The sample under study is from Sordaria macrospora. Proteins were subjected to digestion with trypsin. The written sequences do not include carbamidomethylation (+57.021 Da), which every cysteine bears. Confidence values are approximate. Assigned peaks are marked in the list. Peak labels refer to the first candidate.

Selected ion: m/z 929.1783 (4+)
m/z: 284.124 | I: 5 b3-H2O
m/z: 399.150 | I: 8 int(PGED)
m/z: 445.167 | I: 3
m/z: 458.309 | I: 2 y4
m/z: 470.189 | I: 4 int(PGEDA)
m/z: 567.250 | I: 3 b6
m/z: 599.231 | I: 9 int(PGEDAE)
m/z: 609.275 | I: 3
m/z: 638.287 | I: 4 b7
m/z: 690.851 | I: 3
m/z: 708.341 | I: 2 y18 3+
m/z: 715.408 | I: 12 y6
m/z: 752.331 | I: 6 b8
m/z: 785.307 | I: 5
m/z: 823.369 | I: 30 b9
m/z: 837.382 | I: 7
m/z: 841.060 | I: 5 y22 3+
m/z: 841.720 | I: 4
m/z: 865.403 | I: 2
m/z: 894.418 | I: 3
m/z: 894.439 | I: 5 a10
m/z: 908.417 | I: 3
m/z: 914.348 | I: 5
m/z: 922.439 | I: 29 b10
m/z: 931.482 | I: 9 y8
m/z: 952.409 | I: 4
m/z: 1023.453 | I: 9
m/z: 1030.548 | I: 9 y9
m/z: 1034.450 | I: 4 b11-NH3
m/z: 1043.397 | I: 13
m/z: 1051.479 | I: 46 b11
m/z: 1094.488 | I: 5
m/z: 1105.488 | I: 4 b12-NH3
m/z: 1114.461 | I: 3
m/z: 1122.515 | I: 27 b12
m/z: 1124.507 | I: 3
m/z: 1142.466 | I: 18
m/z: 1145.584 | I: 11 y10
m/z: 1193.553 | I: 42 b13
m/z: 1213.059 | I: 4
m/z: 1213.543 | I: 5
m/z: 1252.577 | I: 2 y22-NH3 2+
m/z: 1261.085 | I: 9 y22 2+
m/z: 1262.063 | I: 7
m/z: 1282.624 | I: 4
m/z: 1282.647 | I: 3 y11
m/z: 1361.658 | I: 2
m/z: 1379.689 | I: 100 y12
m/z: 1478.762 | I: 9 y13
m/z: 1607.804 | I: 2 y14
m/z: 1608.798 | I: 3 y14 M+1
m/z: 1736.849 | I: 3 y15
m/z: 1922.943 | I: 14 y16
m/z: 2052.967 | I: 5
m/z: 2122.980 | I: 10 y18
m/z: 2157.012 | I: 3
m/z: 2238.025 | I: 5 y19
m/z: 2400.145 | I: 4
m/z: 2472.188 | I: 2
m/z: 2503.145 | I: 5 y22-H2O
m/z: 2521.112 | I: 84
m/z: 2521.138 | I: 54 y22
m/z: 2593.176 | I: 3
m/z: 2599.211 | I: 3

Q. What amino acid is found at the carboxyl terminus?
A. Arginine (R)

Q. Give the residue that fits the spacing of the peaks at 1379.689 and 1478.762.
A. The gap is 99.073, which matches valine (V), residue mass 99.068.

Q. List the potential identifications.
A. DVSGAHANAVEAAPGEDAEWEEVPHDVTDQEVAIR (confidence 0.99)

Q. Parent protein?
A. Autophagy-related protein 3 (SMACR_05399, A0A8S8ZMV5), residues 285 to 319.

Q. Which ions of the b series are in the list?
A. b6, b7, b8, b9, b10, b11, b12 and b13.

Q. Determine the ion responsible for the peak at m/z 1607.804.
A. The ion at m/z 1607.804 is y14, corresponding to the last 14 residues (EVPHDVTDQEVAIR), charge 1+.